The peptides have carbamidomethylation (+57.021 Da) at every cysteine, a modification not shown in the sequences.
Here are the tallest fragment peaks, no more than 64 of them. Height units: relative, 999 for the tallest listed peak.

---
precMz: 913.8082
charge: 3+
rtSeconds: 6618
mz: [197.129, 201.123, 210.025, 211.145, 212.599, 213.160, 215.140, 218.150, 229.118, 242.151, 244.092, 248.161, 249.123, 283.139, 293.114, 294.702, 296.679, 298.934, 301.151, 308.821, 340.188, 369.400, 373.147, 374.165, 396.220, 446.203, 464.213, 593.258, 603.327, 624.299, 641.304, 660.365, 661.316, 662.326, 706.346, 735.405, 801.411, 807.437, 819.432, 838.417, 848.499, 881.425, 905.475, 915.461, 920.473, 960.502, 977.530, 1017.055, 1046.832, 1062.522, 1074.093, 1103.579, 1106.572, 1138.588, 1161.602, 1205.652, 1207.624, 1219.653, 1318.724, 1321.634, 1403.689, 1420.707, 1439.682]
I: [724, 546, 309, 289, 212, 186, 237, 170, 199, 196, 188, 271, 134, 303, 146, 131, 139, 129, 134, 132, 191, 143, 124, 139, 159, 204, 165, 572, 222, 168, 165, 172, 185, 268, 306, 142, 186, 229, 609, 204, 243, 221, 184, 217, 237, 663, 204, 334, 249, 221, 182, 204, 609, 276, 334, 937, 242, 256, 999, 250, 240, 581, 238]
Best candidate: DGKYELLTSANEVIVEEIKDLMTK picked at isotope +1
Reliability: strong, 90%
Competing matches: nothing close
Mods: none; Calculated mass: 2737.4096 Da; Backbone bonds with an ion: 14 of 23; Protein: General transcription factor IIH subunit 3 (GTF2H3, Q13889); Location: 98-121; Neutral mass: 2738.403 Da (M+1 peak); Order not fixed by the main ion series: D1-K3, S9-E12, K19-M22, T23-K24
Assigned peaks:
197.129 LT-H2O internal
201.123 EV-CO internal
213.160 VI internal
215.140 LT internal
229.118 EV internal
244.092 NE internal
248.161 y2
283.139 b3-H2O
293.114 YE internal
301.151 b3
374.165 TSAN internal
446.203 b4-H2O
464.213 b4
593.258 b5
603.327 y10^2
661.316 b12^2
706.346 b6
735.405 y6
801.411 b7-H2O
819.432 b7
848.499 y7
920.473 b8
960.502 y17^2
977.530 y8
1017.055 y18^2
1106.572 y9
1205.652 y10
1219.653 y21^2
1318.724 y11
1321.634 b12
1403.689 b13-NH3
1420.707 b13

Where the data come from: This one is from Homo sapiens. Experimental condition: material: lung tissue; clinical group: lung adenocarcinoma tumor; method: nanoLC-MS/MS, Q Exactive Plus, data-dependent, label-free. Enzyme: trypsin. Precursors were fragmented using HCD.